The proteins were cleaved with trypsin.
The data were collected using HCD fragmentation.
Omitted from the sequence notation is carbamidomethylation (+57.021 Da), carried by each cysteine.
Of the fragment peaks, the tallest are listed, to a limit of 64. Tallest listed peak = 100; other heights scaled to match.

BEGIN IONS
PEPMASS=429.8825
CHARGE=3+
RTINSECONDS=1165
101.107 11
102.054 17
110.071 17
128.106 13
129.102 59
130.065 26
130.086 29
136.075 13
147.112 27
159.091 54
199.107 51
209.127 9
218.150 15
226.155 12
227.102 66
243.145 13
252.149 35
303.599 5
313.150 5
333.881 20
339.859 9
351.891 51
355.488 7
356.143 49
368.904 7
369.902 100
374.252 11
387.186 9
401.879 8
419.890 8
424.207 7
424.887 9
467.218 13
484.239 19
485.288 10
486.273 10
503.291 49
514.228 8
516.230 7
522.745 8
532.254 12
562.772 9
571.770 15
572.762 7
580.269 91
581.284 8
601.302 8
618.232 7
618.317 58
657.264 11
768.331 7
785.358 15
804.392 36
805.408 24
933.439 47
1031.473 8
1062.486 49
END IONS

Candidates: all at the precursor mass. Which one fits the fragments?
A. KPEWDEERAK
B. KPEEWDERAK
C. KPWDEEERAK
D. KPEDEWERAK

Which one? B, KPEEWDERAK. Ion matches (b and y): 11 for A, 13 for B, 9 for C and 11 for D.

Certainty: high
Fragment ions:
m/z 101.107: a1
m/z 102.054: imm. E
m/z 129.102: y1-H2O
m/z 130.086: y1-NH3
m/z 147.112: y1
m/z 159.091: imm. W
m/z 199.107: internal PE-CO
m/z 209.127: b2-NH3
m/z 218.150: y2
m/z 226.155: b2
m/z 227.102: internal PE
m/z 243.145: y4-H2O 2+
m/z 252.149: y4 2+
m/z 356.143: internal PEE
m/z 374.252: y3
m/z 424.207: parent-NH3 3+
m/z 467.218: y7 2+
m/z 484.239: b4
m/z 485.288: y4-H2O
m/z 486.273: y4-NH3
m/z 503.291: y4
m/z 522.745: y8-H2O 2+
m/z 580.269: y9 2+
m/z 618.317: y5
m/z 804.392: y6
m/z 933.439: y7
m/z 1062.486: y8